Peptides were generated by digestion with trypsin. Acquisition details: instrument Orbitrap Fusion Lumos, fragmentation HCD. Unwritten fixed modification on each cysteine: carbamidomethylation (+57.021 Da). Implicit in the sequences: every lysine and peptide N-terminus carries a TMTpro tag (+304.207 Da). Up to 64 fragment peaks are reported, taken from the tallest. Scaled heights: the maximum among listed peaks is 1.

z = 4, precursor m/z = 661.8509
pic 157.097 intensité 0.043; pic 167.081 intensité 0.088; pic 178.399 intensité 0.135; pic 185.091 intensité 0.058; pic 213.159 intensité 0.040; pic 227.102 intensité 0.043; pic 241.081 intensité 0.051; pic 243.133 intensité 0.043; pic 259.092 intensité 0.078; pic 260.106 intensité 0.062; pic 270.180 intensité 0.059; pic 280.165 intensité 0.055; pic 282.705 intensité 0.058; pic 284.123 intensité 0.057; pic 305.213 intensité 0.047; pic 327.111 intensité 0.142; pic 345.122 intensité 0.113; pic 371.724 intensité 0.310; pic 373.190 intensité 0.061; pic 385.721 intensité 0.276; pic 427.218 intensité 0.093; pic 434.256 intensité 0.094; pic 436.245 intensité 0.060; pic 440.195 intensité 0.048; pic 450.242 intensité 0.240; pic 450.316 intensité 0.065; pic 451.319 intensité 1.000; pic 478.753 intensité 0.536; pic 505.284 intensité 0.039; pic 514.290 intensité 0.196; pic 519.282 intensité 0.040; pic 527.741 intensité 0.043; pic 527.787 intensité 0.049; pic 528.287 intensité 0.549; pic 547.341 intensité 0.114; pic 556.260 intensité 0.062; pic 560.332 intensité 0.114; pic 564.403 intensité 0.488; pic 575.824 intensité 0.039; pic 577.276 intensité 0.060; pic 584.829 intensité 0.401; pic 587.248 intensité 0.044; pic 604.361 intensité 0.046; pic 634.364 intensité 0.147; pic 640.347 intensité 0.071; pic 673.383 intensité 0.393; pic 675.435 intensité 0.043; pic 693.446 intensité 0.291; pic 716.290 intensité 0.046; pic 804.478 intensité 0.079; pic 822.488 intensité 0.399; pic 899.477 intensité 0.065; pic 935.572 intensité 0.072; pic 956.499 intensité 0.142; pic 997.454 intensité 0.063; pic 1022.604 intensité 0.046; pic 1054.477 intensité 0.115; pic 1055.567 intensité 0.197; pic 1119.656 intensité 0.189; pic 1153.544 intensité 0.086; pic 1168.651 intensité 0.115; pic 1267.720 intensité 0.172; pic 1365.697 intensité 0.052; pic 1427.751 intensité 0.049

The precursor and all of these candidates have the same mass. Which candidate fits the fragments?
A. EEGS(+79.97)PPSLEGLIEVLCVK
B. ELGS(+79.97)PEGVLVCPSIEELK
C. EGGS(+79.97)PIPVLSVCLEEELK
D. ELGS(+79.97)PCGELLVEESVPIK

Final answer: B, ELGS(+79.97)PEGVLVCPSIEELK.

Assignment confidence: secure
Assigned peaks:
int. GV	157.097
int. PS-H2O	167.081
int. PS	185.091
int. VL	213.159
int. PE	227.102
int. EE-H2O	241.081
int. IE	243.133
int. EE	259.092
int. VC	260.106
int. GVL	270.180
y2++	282.705
int. PEG	284.123
intact tag	305.213
int. CPS-H2O	327.111
int. CPS	345.122
int. LVC	373.190
int. PSIE	427.218
b1	434.256
y1	451.319
b2	547.341
int. PSIEE	556.260
y7++	560.332
y2	564.403
b3	604.361
y8++	640.347
b4-H3PO4	673.383
y3-H2O	675.435
y3	693.446
y4-H2O	804.478
y4	822.488
b6-H3PO4	899.477
y5	935.572
b7-H3PO4	956.499
b6	997.454
y6	1022.604
b7	1054.477
b8-H3PO4	1055.567
y7	1119.656
b8	1153.544
b9-H3PO4	1168.651
b10-H3PO4	1267.720
b10	1365.697
b11-H3PO4	1427.751